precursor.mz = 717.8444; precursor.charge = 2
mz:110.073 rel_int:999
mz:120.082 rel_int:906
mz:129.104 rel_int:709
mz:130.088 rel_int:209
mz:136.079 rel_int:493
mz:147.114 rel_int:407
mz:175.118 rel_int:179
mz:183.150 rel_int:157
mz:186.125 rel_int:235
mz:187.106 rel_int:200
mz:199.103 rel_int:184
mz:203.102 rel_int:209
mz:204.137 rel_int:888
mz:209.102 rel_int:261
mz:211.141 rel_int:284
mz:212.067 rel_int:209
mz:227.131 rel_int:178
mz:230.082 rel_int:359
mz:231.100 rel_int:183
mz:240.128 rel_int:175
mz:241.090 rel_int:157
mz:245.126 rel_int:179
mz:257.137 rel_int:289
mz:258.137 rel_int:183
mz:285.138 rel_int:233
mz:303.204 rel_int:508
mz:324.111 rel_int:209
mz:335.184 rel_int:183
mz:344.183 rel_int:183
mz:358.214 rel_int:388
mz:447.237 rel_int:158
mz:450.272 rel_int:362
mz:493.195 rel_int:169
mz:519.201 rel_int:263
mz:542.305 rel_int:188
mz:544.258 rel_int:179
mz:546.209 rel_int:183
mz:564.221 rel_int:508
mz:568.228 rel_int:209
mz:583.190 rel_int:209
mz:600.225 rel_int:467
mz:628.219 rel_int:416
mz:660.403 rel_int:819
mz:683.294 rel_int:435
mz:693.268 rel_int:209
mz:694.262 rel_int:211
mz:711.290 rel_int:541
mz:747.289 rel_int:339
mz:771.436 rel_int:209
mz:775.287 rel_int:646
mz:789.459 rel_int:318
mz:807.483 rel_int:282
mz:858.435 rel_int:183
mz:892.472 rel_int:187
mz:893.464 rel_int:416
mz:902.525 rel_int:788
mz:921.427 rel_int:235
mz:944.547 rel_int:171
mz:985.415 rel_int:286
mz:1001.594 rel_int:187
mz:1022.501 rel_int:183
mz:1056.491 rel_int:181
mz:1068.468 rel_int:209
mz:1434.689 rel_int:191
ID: DNNM[Oxidation]HFPLFVGK
Assignment confidence: near certain, 99%
PTMs: oxidation on M4
Chemical formula: C65H95N17O18S
Calculated monoisotopic mass: 1433.6762 Da
Error: -1.3 ppm
Intensity explained: 55%
Bond coverage: 8 of 11
Protein's organism: Oryctolagus cuniculus
Observed mass: 1433.674 Da
Peak identities:
mz:110.073 rel_int:999 assignment:immonium H
mz:120.082 rel_int:906 assignment:immonium F
mz:129.104 rel_int:709 assignment:y1-H2O+
mz:130.088 rel_int:209 assignment:y1-NH3+
mz:136.079 rel_int:493 assignment:?
mz:147.114 rel_int:407 assignment:y1+
mz:175.118 rel_int:179 assignment:?
mz:183.150 rel_int:157 assignment:?
mz:186.125 rel_int:235 assignment:y2-H2O+
mz:187.106 rel_int:200 assignment:y2-NH3+
mz:199.103 rel_int:184 assignment:?
mz:203.102 rel_int:209 assignment:?
mz:204.137 rel_int:888 assignment:y2+
mz:209.102 rel_int:261 assignment:?
mz:211.141 rel_int:284 assignment:?
mz:212.067 rel_int:209 assignment:b2-H2O+
mz:227.131 rel_int:178 assignment:?
mz:230.082 rel_int:359 assignment:b2+
mz:231.100 rel_int:183 assignment:?
mz:240.128 rel_int:175 assignment:?
mz:241.090 rel_int:157 assignment:?
mz:245.126 rel_int:179 assignment:?
mz:257.137 rel_int:289 assignment:?
mz:258.137 rel_int:183 assignment:?
mz:285.138 rel_int:233 assignment:?
mz:303.204 rel_int:508 assignment:y3+
mz:324.111 rel_int:209 assignment:?
mz:335.184 rel_int:183 assignment:?
mz:344.183 rel_int:183 assignment:?
mz:358.214 rel_int:388 assignment:int(FPL)
mz:447.237 rel_int:158 assignment:?
mz:450.272 rel_int:362 assignment:y4+
mz:493.195 rel_int:169 assignment:?
mz:519.201 rel_int:263 assignment:?
mz:542.305 rel_int:188 assignment:?
mz:544.258 rel_int:179 assignment:?
mz:546.209 rel_int:183 assignment:?
mz:564.221 rel_int:508 assignment:b5-CH4SO+
mz:568.228 rel_int:209 assignment:?
mz:583.190 rel_int:209 assignment:?
mz:600.225 rel_int:467 assignment:a5+
mz:628.219 rel_int:416 assignment:b5+
mz:660.403 rel_int:819 assignment:y6+
mz:683.294 rel_int:435 assignment:?
mz:693.268 rel_int:209 assignment:?
mz:694.262 rel_int:211 assignment:?
mz:711.290 rel_int:541 assignment:b6-CH4SO+
mz:747.289 rel_int:339 assignment:a6+
mz:771.436 rel_int:209 assignment:?
mz:775.287 rel_int:646 assignment:b6+
mz:789.459 rel_int:318 assignment:?
mz:807.483 rel_int:282 assignment:y7+
mz:858.435 rel_int:183 assignment:?
mz:892.472 rel_int:187 assignment:?
mz:893.464 rel_int:416 assignment:?
mz:902.525 rel_int:788 assignment:?
mz:921.427 rel_int:235 assignment:b8-CH4SO+
mz:944.547 rel_int:171 assignment:y8+
mz:985.415 rel_int:286 assignment:b8+
mz:1001.594 rel_int:187 assignment:?
mz:1022.501 rel_int:183 assignment:?
mz:1056.491 rel_int:181 assignment:?
mz:1068.468 rel_int:209 assignment:?
mz:1434.689 rel_int:191 assignment:precursor+

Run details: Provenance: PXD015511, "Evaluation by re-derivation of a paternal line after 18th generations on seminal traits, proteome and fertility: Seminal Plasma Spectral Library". Origin (species): Oryctolagus cuniculus. The sample: strain: paternal line R; material: seminal plasma; extract: 1D SDS-PAGE gel slices, in-gel trypsin digest. Peptides were produced with trypsin as the protease. Instrument for these spectra: TripleTOF 5600.